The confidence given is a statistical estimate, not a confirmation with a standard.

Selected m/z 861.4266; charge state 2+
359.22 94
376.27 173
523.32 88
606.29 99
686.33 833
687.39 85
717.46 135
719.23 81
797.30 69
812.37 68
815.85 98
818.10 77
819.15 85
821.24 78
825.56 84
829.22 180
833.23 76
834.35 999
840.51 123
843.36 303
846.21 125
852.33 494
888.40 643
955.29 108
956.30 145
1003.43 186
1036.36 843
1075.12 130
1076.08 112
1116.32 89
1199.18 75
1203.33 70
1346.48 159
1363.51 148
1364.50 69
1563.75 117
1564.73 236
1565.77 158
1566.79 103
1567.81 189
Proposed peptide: [+229.1629]-EC[+57.0215]SLDSDYFK[+229.1629], confident
Monoisotopic mass: 1720.8384 Da
Error: +0.2 ppm
Explained intensity: 62%
Backbone bonds with an ion: 7 of 9
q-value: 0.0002
Observed mass: 1720.839 Da
Ion assignments: 359.22 (b1 or y1-17), 376.27 (y1), 523.32 (y2), 606.29 (b3), 686.33 (y3), 687.39 (y3+i), 719.23 (b4), 834.35 (b5), 852.33 (prec-18(2+)), 888.40 (y5), 1003.43 (y6), 1036.36 (b7), 1346.48 (b9), 1363.51 (y9), 1364.50 (y9+i)

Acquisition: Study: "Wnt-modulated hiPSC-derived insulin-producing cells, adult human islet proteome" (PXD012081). The sample was sourced from Homo sapiens. Recorded for this sample: run type: fraction series; material: hiPSC-derived pancreatic endocrine cells and adult pancreatic islets (mixed in TMT pool); extract: basic pH reversed-phase peptide fraction. For digestion, trypsin was used. Instrument = Orbitrap Fusion; fragmentation = CID. MS2 resolution: low (0.5 m/z tolerance).